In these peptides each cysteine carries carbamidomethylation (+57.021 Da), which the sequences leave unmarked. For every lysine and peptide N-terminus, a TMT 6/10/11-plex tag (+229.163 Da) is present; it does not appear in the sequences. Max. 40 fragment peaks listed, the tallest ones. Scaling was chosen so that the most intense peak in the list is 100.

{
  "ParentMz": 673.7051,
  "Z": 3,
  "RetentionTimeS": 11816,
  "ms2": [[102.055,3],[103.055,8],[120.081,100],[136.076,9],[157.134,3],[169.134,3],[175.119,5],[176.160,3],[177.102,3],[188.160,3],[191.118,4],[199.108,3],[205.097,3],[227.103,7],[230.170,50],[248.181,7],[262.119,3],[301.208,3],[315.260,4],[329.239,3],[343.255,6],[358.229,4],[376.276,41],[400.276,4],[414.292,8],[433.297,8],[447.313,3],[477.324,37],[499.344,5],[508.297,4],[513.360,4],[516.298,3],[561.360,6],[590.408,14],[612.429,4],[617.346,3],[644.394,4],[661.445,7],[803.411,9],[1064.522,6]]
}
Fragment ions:
| m/z | ion |
|---|---|
| 102.055 | E immonium |
| 120.081 | F immonium |
| 177.102 | internal FG-CO |
| 205.097 | internal FG |
| 230.170 | cleaved tag |
| 262.119 | internal FGG |
| 358.229 | b1 |
| 376.276 | y1 |
| 477.324 | y2 |
| 516.298 | b3 |
| 590.408 | y3 |
| 617.346 | b4 |
| 661.445 | y4 |
| 803.411 | b6 |
| 1064.522 | b9 |
Interpretation: QGTTGEFGGFFAITK
Estimated confidence: 0.99
Mods: only the fixed ones
Mass error: +2.8 ppm
Observed mass: 2018.093 Da

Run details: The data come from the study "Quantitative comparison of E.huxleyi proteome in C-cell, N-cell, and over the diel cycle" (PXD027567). Sample: Emiliania huxleyi. The digestion used trypsin. The peptide ions were fragmented by HCD; the mass spectrometer was Q Exactive HF.